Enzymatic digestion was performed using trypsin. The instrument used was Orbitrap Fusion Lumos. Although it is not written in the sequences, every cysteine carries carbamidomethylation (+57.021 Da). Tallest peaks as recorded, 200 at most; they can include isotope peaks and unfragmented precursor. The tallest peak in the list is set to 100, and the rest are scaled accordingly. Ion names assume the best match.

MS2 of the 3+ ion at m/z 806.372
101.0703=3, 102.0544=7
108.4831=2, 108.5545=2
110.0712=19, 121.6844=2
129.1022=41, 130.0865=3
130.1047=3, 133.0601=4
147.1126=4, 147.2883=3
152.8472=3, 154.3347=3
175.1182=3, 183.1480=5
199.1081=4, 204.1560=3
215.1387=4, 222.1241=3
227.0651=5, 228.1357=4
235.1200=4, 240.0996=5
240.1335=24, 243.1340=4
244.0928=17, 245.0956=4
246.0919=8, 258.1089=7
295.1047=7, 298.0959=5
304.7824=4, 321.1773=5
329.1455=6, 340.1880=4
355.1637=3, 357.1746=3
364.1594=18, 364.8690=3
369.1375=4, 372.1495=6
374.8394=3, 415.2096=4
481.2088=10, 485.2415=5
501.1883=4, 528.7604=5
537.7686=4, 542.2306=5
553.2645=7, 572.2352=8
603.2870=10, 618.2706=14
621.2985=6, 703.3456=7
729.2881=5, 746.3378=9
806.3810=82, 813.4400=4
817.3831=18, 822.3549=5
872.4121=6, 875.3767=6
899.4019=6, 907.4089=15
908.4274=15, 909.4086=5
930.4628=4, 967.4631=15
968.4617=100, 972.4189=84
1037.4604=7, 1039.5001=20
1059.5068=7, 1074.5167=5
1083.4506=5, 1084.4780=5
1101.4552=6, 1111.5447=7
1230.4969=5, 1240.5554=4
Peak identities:
147.1126 y1
321.1773 y3
481.2088 y4
618.2706 y5
746.3378 y6
875.3767 y7
972.4189 y8
1101.4552 y9
1230.4969 y10
621.2985 b5
1074.5167 b9
537.7686 b9++
129.1022 y1-H2O
130.0865 y1-NH3
729.2881 y6-NH3
1083.4506 y9-H2O
542.2306 y9-H2O++
240.1335 b2-H2O
603.2870 b5-H2O
813.4400 b7-H2O
528.7604 b9-H2O++
102.0544 a1
340.1880 internal-PLE
355.1637 internal-PEQ
357.1746 internal-LEN
364.1594 internal-PEH
703.3456 internal-PEHPLE
101.0703 Q immonium
110.0712 H immonium
130.1047 y1-H2O iso1
Best candidate: EKPEHPLENLEEPEQHCSSK
Probability: 0.99
Backbone bonds with an ion: 11 of 19
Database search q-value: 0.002
Neutral mass: 2416.094 Da